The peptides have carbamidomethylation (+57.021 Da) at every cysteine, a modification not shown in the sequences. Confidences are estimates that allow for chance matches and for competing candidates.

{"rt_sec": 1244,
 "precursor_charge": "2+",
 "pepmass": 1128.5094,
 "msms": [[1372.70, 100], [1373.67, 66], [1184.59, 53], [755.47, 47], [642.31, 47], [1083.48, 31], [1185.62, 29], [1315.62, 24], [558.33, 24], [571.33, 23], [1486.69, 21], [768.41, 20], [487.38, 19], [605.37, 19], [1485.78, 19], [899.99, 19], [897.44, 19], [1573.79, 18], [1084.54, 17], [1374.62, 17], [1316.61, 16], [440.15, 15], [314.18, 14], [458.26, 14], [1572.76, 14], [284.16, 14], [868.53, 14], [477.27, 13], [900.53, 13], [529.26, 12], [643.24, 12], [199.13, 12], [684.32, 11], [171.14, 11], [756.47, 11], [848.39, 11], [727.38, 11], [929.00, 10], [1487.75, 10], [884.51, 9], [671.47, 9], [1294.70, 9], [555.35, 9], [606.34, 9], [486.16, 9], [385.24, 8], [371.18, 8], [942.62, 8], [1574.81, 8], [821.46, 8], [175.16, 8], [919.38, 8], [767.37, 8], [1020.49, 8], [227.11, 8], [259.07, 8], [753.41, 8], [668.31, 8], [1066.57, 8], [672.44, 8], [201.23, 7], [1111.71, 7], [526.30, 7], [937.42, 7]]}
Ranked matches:
- VVDSGPESLGMTGEEYQTNSR - 99%
Mods: none
Elemental formula: C92H146N26O38S
Calculated monoisotopic mass: 2255.0012 Da
Error: +1.3 ppm
Explained intensity: 56%
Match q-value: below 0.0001
Protein match: Transcription factor TFIIB cyclin-related (Nmar_0979, A9A3E3)
Protein positions: 38-58
Protein's organism: Nitrosopumilus maritimus
Observed mass: 2255.004 Da
Stretches of unproven order: S4-G5, G13-E14, T18-S20
Peak identities:
y1	175.16
y4	477.27
y5	605.37
y6	768.41
y7	897.44
y9	1083.48
y10	1184.59
y11	1315.62
y12	1372.70
y13	1485.78
y14	1572.76
y16++	899.99
b2	199.13
b3	314.18
b5	458.26
b6	555.35
b7	684.32
b9	884.51
y9-NH3	1066.57
y19-H2O++	1020.49
b8-H2O	753.41
a2	171.14
y5 isotope	606.34
y9 isotope	1084.54
y10 isotope	1185.62
y11 isotope	1316.61
y12 isotope	1373.67
y13 isotope	1486.69

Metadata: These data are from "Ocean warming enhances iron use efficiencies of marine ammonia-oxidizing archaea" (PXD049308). Sampled organism(s): Nitrosopumilus maritimus SCM1. Recorded for this sample: strain: SCM1; material: whole cells; medium: trace metal clean medium with 1 mM ammonia. The sample was digested using trypsin. The peptides were measured on Orbitrap Fusion. Fragments were measured at unit resolution, so match them within 0.5 m/z.